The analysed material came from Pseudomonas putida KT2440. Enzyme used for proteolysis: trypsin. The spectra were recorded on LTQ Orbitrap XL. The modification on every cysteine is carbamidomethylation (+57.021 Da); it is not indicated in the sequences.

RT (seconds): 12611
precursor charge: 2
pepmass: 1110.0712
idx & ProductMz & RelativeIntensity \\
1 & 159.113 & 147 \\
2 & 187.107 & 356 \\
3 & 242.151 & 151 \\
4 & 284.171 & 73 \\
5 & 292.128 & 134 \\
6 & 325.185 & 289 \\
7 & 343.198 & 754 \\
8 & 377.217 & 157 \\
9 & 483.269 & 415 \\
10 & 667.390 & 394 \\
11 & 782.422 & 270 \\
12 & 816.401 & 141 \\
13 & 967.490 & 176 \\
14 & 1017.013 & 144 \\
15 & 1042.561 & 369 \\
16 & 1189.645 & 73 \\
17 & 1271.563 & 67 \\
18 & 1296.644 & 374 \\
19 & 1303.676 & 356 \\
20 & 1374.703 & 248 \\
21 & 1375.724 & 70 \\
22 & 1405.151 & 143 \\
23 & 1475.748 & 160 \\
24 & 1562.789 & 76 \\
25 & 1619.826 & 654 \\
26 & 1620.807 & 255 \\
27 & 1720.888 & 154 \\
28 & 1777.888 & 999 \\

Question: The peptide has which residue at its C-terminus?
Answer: K = lysine.

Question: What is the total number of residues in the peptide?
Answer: The peptide has 22 residues.

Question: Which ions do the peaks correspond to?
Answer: 1777.89 = y17 | 343.20 = b4 | 1619.83 = y15 | 483.27 = y4 | 667.39 = y6 | 1042.56 = y9 | 1303.68 = y11 | 187.11 = b2 | 325.19 = b4-18 | 782.42 = y7 | 1374.70 = y12 | 967.49 = y19^2+ | 1475.75 = y13 | 1720.89 = y16 | 159.11 = a2 | 1017.01 = y20^2+ | 1562.79 = y14 | 1189.65 = y10 | 284.17 = y2

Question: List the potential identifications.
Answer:
#1 SVVGVGTGSTANFFIDALAQHK 99%

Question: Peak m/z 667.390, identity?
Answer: The ion observed at m/z 667.390 is y6. It represents the last 6 residues (ALAQHK), charge 1+.